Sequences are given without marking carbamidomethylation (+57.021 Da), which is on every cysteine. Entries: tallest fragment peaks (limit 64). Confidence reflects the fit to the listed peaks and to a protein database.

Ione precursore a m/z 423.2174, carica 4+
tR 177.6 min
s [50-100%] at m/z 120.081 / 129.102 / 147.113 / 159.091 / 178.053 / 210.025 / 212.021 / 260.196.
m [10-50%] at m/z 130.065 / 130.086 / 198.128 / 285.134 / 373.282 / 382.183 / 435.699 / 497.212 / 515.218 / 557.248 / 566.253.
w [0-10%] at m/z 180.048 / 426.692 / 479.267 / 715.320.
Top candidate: ERNDAFHFNWLLK
Estimated confidence: 0.99
Close rivals: none
Molecular formula: C79H112N22O20
Calculated monoisotopic mass: 1688.8423 Da
Explained intensity: 65%
Bonds covered: 7 of 12
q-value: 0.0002
Source protein: AMP nucleosidase (PP_3662, Q88GQ6)
Residues: 344-356
Species: Pseudomonas putida
Measured neutral mass: 1688.840 Da
Marked peaks: 120.08 -> imm. F, 129.10 -> y1-H2O, 130.09 -> y1-NH3, 147.11 -> y1, 159.09 -> imm. W, 260.20 -> y2, 285.13 -> int(FH), 373.28 -> y3, 382.18 -> b3-H2O, 426.69 -> b7-H2O 2+, 435.70 -> b7 2+, 479.27 -> y7 2+, 497.21 -> b4-H2O, 515.22 -> b4, 557.25 -> b9-H2O 2+, 566.25 -> b9 2+, 715.32 -> b6-H2O

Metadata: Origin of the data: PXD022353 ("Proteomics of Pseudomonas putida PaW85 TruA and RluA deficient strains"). The sample derives from Pseudomonas putida KT2440. Conditions of this sample: strain: PaW85 (KT2440 isogenic); material: whole cells; genotype: wild type; medium: M9 glucose + casamino acids; time: mid-log phase. Enzyme: trypsin. Data acquired on LTQ Orbitrap XL.